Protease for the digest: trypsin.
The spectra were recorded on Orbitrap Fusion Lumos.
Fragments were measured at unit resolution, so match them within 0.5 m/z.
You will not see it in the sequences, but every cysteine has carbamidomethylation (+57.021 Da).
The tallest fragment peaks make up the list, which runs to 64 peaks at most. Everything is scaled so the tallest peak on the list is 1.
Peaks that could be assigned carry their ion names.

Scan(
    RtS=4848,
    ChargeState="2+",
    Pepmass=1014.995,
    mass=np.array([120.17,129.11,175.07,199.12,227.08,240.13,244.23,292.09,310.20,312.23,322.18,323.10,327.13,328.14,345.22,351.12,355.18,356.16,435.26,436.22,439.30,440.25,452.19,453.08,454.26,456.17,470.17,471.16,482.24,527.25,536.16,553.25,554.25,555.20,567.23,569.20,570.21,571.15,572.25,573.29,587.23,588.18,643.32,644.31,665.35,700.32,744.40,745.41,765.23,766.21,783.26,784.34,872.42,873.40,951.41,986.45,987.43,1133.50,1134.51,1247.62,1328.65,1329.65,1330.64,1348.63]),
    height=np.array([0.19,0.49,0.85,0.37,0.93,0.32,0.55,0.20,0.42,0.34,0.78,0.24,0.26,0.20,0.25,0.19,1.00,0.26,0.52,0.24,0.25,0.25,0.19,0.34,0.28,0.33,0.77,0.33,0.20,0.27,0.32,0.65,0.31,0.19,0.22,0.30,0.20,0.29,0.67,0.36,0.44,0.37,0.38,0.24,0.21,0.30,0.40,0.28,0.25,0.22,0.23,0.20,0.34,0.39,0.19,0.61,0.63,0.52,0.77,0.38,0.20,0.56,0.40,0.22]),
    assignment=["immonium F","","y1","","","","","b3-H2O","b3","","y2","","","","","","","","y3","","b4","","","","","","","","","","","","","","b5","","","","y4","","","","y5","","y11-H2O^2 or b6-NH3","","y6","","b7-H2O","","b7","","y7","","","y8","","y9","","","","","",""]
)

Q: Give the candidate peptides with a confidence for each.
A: [Gln->pyro-Glu]-QTPEQDTLFNQTAHIFR
Reliability: 99%

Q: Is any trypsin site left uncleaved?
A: None present.

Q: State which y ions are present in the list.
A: y1, y2, y3, y4, y5, y6, y7, y8 and y9.